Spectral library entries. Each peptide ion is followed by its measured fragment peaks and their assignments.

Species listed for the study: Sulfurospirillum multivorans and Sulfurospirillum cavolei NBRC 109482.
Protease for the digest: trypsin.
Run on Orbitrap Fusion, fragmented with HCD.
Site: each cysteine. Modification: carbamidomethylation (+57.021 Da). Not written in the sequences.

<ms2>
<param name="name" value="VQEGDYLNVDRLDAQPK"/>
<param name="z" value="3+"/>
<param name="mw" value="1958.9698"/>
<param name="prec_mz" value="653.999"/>
<mz_values>129.1024 136.0759 147.1130 194.0814 200.1396 211.1080 226.1554 228.1345 241.0823 244.1658 258.1086 302.0986 336.1194 354.2141 355.1980 357.1773 413.1310 443.2620 521.2890 576.1948 578.3108 614.9724 634.8530 716.3851 773.8988 800.3755 802.4095 827.4769 857.9262 858.4253 866.9311 912.4559 922.4476 930.9603 1155.6143 1161.5549 1188.6034 1290.5992 1360.6527 1489.6954</mz_values>
<intensity_values>12 13 9 9 7 32 17 57 7 100 7 5 4 4 5 6 9 25 4 4 17 23 16 27 6 4 42 6 12 15 83 5 26 7 7 4 4 9 7 17</intensity_values>
<annotation>"y(1)-H2O" "imm Y" "y(1)" "" "a(2)" "b(2)-NH3" "y(2)-H2O" "b(2)" "" "y(2)" "internal-QE" "internal-EGD" "internal-GDY" "y(3)-H2O" "y(3)-NH3" "b(3)" "" "y(4)" "y(9)(2+)" "" "y(10)(2+)" "" "y(11)(2+)" "y(12)(2+)" "y(13)(2+)" "" "y(14)(2+)" "y(7)" "y(15)-H2O(2+)" "y(15)-NH3(2+)" "y(15)(2+)" "" "y(16)-NH3(2+)" "y(16)(2+)" "y(10)" "" "" "" "" ""</annotation>
</ms2>
Confidence in the match: 99%

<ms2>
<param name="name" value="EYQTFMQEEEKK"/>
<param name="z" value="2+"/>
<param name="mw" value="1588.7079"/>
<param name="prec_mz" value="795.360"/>
<mz_values>101.0710 129.1022 130.0863 136.0757 147.1128 173.4517 212.1029 230.1135 247.1075 265.1181 275.1024 275.2075 292.1288 293.1130 403.1611 404.2502 421.1715 486.1984 504.2091 533.2930 631.7908 633.2673 640.3033 640.7964 649.3083 651.2776 662.3359 730.8396 772.3835 773.3674 777.3508 777.8487 778.3968 786.3560 790.3950 921.4351 1068.5034 1169.5510 1280.5869 1297.6101</mz_values>
<intensity_values>15 28 9 15 20 25 11 11 43 69 37 29 19 15 48 15 19 32 29 18 9 13 28 37 16 13 25 10 9 15 12 18 16 43 34 91 78 100 17 22</intensity_values>
<annotation>"imm Q" "y(1)-H2O" "y(1)-NH3" "imm Y" "y(1)" "" "internal-QT-H2O" "internal-QT" "" "a(2)" "b(2)-H2O" "y(2)" "internal-YQ" "b(2)" "b(3)-H2O" "y(3)" "b(3)" "" "b(4)-H2O" "y(4)" "" "" "y(10)-H2O(2+)" "y(10)-NH3(2+)" "y(10)(2+)" "b(5)-H2O" "y(5)" "y(11)(2+)" "y(6)-H2O" "y(6)-NH3" "" "" "" "prec-H2O(2+)" "y(6)" "y(7)" "y(8)" "y(9)" "y(10)-NH3" "y(10)"</annotation>
</ms2>
Confidence in the match: 99%

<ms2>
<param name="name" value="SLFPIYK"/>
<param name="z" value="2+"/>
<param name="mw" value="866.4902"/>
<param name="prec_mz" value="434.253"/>
<mz_values>110.0713 120.0808 128.1070 129.1022 130.0863 136.0756 147.1128 173.1284 173.4536 175.1189 183.1492 201.1233 211.1441 217.1334 233.1648 234.1448 245.1284 249.1596 260.6599 292.1654 303.1703 304.1655 310.1760 334.1941 340.2017 358.2124 374.2073 392.2177 423.2602 452.2501 493.2814 520.3132 521.2766 539.2857 608.3406 649.3714 667.3819 755.4086</mz_values>
<intensity_values>2 38 2 12 4 3 9 100 3 2 9 20 12 6 6 1 11 1 5 5 1 1 36 1 4 7 7 1 6 1 4 31 5 1 4 5 27 2</intensity_values>
<annotation>"" "imm F" "" "y(1)-H2O" "y(1)-NH3" "imm Y" "y(1)" "a(2)" "" "" "internal-PI-CO" "b(2)" "internal-PI" "internal-FP-CO" "" "" "internal-FP" "" "y(4)(2+)" "y(2)-H2O" "" "" "y(2)" "y(5)(2+)" "" "internal-LFP" "internal-PIY" "" "y(3)" "" "" "y(4)" "internal-FPIY" "" "" "" "y(5)" ""</annotation>
</ms2>
Confidence in the match: 99%